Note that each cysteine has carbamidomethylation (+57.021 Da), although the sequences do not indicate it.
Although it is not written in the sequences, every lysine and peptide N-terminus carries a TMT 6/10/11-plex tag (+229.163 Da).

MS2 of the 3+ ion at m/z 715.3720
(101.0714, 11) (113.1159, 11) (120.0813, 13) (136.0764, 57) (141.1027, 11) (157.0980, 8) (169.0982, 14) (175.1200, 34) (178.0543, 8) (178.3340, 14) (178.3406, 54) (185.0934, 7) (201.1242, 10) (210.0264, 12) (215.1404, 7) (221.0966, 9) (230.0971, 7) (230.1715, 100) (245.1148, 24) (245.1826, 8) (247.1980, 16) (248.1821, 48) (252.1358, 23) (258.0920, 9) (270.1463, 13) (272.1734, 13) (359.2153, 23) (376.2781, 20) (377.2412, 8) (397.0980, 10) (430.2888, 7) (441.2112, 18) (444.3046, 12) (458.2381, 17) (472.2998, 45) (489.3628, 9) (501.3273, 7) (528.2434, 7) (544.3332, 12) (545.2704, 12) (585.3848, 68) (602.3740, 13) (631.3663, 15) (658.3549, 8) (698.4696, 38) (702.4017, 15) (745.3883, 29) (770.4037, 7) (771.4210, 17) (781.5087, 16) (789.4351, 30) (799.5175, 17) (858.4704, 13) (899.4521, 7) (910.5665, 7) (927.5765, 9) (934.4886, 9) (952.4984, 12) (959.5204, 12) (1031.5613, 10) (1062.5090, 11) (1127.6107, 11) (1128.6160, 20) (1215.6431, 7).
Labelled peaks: y(1) 175.1200, y(2) 272.1734, b(2) 430.2888, b(3) 544.3332, b(4) 631.3663, b(5) 702.4017, b(6) 789.4351, b(7) 952.4984, y(6)-NH3 770.4037, y(7)-NH3 899.4521, y(8)-NH3 1062.5090, b(6)-H2O 771.4210, b(7)-H2O 934.4886, imm(Y) 136.0764, whole tag 230.1715
Leading candidate: SLNSASYLYEVMERPR
Confidence: firm, 99%
Mods: only the fixed ones
Molecular formula: C91[13C]4H151N24[15N]O29S
Precursor mass error: +0.3 ppm
Share of listed intensity explained: 30%
Cleavages seen: 8 of 15
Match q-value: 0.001
Protein: Chondroitin sulfate proteoglycan 4 (CSPG4, Q6UVK1)
Observed mass: 2143.094 Da

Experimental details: Organisms in this study: Homo sapiens and Rattus norvegicus. The protease used was trypsin. Instrument used: Orbitrap Fusion Lumos. Fragmentation used: HCD.